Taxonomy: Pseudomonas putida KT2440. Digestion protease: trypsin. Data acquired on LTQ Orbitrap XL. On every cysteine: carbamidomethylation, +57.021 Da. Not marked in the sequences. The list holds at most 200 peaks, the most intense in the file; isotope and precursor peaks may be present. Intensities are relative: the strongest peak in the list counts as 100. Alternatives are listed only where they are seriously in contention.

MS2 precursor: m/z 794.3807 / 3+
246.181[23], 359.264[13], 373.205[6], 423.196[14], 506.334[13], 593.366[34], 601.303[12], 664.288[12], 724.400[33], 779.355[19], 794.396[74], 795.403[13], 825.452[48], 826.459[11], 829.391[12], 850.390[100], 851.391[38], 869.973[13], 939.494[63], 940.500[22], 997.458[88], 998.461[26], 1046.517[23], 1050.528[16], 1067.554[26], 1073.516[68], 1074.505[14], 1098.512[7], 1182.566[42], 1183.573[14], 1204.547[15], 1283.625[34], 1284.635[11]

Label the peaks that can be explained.
y2 = 246.181, y3 = 359.264, y4 = 506.334, y5 = 593.366, y6 = 724.400, b7 = 779.355, y7 = 825.452, y7 iso1 = 826.459, b8 = 850.390, b8 iso1 = 851.391, y8 = 939.494, y8 iso1 = 940.500, b9 = 997.458, b9 iso1 = 998.461, y9-NH3 = 1050.528, y9 = 1067.554, b10 = 1098.512, y10 = 1182.566, y10 iso1 = 1183.573, y11 = 1283.625, y11 iso1 = 1284.635

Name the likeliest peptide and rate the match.
YGIKDSDAFTTDQNTMSFLVK, probability 0.99

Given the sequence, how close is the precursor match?
The mass error is -2.3 ppm, as the calculated m/z is 794.3825.

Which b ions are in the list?
b7, b8, b9 and b10.

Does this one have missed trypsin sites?
Yes: after K4 (1 in all).